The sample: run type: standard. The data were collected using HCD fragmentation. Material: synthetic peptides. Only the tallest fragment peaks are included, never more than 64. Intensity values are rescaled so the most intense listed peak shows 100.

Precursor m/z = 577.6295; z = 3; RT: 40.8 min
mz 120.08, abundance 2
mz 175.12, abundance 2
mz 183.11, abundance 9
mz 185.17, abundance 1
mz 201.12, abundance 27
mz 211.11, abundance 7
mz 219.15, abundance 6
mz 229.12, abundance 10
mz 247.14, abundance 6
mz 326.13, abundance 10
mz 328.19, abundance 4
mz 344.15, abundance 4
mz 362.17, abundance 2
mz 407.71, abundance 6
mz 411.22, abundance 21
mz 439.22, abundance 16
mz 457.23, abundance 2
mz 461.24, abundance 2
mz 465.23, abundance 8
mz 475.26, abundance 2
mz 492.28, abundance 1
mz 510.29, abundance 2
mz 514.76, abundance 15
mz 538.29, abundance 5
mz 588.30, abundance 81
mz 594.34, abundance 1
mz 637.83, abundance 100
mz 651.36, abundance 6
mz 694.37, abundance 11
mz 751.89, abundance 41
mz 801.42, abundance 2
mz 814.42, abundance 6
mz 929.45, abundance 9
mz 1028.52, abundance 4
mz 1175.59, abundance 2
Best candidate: EVDIVFVDYGYQKR
Estimated confidence: 0.99
Calculated mass: 1729.8675 Da; Order not fixed by the main ion series: Y11-K13
Fragment annotation: 120.08 -> immonium F, 175.12 -> y1, 201.12 -> a2, 211.11 -> b2-H2O, 219.15 -> internal VF-CO, 229.12 -> b2, 247.14 -> internal VF, 326.13 -> b3-H2O, 328.19 -> internal VDI, 344.15 -> b3, 362.17 -> internal FVD, 407.71 -> y6(2+), 439.22 -> b4-H2O, 457.23 -> b4, 461.24 -> internal VFVD, 465.23 -> y7(2+), 475.26 -> internal DIVF, 514.76 -> y8(2+), 538.29 -> b5-H2O, 588.30 -> y9(2+), 594.34 -> y4, 637.83 -> y10(2+), 651.36 -> y5, 694.37 -> y11(2+), 751.89 -> y12(2+), 801.42 -> y13(2+), 814.42 -> y6, 929.45 -> y7, 1028.52 -> y8, 1175.59 -> y9